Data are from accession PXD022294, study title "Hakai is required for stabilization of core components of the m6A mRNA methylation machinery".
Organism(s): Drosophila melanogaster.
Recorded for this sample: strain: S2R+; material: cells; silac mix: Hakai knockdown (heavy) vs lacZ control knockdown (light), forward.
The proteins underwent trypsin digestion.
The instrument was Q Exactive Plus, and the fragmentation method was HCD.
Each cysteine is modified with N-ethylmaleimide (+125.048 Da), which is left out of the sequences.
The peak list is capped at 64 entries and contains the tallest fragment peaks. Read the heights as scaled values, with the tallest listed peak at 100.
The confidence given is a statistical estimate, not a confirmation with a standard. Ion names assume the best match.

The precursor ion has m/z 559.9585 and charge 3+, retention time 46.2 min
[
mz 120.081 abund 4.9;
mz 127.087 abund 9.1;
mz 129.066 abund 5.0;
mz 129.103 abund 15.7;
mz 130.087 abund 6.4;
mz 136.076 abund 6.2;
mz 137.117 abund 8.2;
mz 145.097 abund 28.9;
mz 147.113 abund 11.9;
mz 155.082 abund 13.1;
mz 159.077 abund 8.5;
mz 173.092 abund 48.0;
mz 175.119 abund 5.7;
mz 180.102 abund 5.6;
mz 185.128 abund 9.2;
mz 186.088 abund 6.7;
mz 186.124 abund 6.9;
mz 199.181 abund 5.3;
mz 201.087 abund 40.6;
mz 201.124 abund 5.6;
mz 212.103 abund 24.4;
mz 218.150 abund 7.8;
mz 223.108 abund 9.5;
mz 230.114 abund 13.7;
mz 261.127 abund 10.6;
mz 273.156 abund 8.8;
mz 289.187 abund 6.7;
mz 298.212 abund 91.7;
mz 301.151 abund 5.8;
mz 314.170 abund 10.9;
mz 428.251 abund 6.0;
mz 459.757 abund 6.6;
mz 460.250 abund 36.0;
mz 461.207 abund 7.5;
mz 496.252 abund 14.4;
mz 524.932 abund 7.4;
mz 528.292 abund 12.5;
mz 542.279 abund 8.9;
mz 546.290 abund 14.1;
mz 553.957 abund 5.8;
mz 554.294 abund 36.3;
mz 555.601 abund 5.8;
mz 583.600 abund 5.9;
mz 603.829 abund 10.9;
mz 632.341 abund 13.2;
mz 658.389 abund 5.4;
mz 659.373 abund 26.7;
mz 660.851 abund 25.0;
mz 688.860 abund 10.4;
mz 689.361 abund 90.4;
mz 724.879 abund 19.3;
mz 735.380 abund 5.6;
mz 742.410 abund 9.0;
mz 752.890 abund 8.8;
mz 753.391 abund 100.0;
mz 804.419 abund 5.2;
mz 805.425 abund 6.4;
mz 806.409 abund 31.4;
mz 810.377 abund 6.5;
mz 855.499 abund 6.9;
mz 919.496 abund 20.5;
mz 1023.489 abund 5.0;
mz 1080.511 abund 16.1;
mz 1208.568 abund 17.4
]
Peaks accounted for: y1 185.128, y2 298.212, y10++ 554.294, y11++ 603.829, y12++ 632.341, y13++ 660.851, y14++ 689.361, y15++ 724.879, y16++ 753.391, b2 173.092, b3 230.114, b4 301.151, b2-H2O 155.082, b3-H2O 212.103, a2 145.097, a4 273.156, p-H2O+++ 553.957, internal GA 129.066, internal TG 159.077, internal GAG 186.088, immonium Y 136.076
Leading candidate: ATGAGGGVGGR[Label:13C(6)15N(4)]PGPYDIR[Label:13C(6)15N(4)]
Posterior probability: 99%
Modifications: a heavy SILAC label on R11 and a heavy SILAC label on R18; Calculated monoisotopic mass: 1676.8498 Da; Precursor error: +2.3 ppm; Cleavages seen: 9 of 17; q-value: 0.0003; Organism: Drosophila melanogaster; Precursor neutral mass: 1676.854 Da; Order taken from the database: A1-T2, G9-D16